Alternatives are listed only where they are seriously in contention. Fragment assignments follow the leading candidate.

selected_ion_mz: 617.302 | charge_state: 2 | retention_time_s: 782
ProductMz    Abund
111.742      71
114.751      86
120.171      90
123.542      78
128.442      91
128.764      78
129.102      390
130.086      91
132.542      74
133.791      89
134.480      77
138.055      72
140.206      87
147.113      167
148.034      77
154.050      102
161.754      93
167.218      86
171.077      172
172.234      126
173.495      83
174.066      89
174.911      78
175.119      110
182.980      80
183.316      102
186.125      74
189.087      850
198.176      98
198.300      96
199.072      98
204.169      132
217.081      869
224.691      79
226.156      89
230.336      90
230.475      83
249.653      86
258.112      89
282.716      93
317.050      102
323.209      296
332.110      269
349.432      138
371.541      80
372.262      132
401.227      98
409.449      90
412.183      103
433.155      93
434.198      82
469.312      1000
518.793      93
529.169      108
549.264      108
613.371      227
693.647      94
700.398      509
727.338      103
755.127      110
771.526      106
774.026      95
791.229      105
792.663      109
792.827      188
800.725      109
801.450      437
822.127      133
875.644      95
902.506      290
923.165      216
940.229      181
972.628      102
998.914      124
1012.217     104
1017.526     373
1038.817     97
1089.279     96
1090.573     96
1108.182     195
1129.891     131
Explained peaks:
ion	m/z
y1-H2O	129.10
y1-NH3	130.09
y1	147.11
a2	189.09
b2-H2O	199.07
b2	217.08
internal PK	226.16
internal PPK	323.21
b3	332.11
y3	372.26
y8²⁺	401.23
b4	433.16
y4	469.31
y6	613.37
y7	700.40
y8	801.45
y9	902.51
y10	1017.53
Suggested sequence: SEDTTSGSPPKK
Estimated probability: 99%
Formula: C50H84N14O22 | Monoisotopic mass: 1232.5885 Da | Intensity explained: 49% | Cleavages seen: 8 of 11 | From protein: Apoptosis inhibitor 5 (API5, Q9BZZ5) | Protein's organism: Homo sapiens | Order not fixed by the main ion series: S1-E2, G7-S8, P10-K11

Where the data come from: Sample organism: Homo sapiens. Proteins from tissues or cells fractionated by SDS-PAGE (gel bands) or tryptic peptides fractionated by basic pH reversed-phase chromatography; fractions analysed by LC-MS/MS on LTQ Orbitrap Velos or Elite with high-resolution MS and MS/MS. Experimental condition: clinical group: histologically normal; time: adult; material: CD8+ T cells; extract: SDS-PAGE gel protein fractionation; method: gel fractionation, LTQ Orbitrap Elite; fraction: 13. Peptide fragmentation: HCD.